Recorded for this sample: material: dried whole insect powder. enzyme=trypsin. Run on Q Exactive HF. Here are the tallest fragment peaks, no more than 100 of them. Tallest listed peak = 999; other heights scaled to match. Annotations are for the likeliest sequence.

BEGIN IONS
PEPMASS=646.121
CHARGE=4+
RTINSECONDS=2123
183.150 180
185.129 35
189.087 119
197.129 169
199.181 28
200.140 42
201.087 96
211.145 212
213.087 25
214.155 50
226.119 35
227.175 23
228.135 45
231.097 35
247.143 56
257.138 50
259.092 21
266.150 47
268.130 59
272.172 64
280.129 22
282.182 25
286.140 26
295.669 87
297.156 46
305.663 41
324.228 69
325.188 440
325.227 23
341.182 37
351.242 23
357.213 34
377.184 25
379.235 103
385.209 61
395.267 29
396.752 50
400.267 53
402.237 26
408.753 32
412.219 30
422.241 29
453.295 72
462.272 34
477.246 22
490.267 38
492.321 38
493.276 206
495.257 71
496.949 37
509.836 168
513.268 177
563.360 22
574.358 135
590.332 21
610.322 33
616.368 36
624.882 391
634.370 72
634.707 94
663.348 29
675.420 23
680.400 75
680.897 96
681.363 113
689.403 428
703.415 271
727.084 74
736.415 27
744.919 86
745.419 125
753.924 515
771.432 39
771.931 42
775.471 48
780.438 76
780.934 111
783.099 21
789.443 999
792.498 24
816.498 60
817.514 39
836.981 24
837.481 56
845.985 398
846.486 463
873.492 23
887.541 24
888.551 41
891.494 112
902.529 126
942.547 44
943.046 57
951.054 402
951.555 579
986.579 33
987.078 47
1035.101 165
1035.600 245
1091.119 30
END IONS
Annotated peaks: 272.172 is y2 | 400.267 is y3 | 792.498 is y6 | 396.752 is y6++ | 453.295 is y7++ | 509.836 is y8++ | 574.358 is y9++ | 624.882 is y10++ | 689.403 is y11++ | 753.924 is y12++ | 789.443 is y13++ | 845.985 is y14++ | 902.529 is y15++ | 951.054 is y16++ | 634.370 is y16+++ | 986.579 is y17++ | 1035.101 is y18++ | 189.087 is b2 | 286.140 is b3 | 385.209 is b4 | 513.268 is b5 | 610.322 is b6 | 681.363 is b7 | 891.494 is b9 | 775.471 is y6-NH3 | 888.551 is y7-NH3 | 616.368 is y10-NH3++ | 680.400 is y11-H2O++ | 744.919 is y12-H2O++ | 745.419 is y12-NH3++ | 780.438 is y13-H2O++ | 780.934 is y13-NH3++ | 836.981 is y14-H2O++ | 942.547 is y16-NH3++ | 268.130 is b3-H2O | 495.257 is b5-H2O | 663.348 is b7-H2O | 873.492 is b9-H2O | 357.213 is a4 | 183.150 is internal PL-CO | 185.129 is internal IA | 197.129 is internal PV | 199.181 is internal LI-CO | 200.140 is internal VQ-CO | 201.087 is internal AE | 211.145 is internal PL | 213.087 is internal ET-H2O | 226.119 is internal QP | 227.175 is internal LI | 228.135 is internal VQ | 231.097 is internal ET | 259.092 is internal EE | 266.150 is internal PAP | 282.182 is internal APL | 297.156 is internal QPA | 324.228 is internal PLI | 325.188 is internal PVQ | 379.235 is internal PAPL | 395.267 is internal APLI | 412.219 is internal SPVQ | 422.241 is internal PVQP | 492.321 is internal PAPLI | 493.276 is internal EIIH | 563.360 is internal PAPLIA | 590.332 is internal PVQPAP | 634.707 is y16+++ 13C | 680.897 is y11-H2O++ 13C | 846.486 is y14++ 13C | 943.046 is y16-NH3++ 13C | 951.555 is y16++ 13C | 987.078 is y17++ 13C | 1035.600 is y18++ 13C
Possible sequences: {"TSPVQPAPLIAEETEIIHVRKPR": "confident, 99%"}
Formula: C115H193N33O34; Calculated mass: 2580.4388 Da; Share of listed intensity explained: 88%; Cleavages seen: 18 of 22; Measured neutral mass: 2580.455 Da; Residues the ladder does not order: T1-S2, H18-R20, P22-R23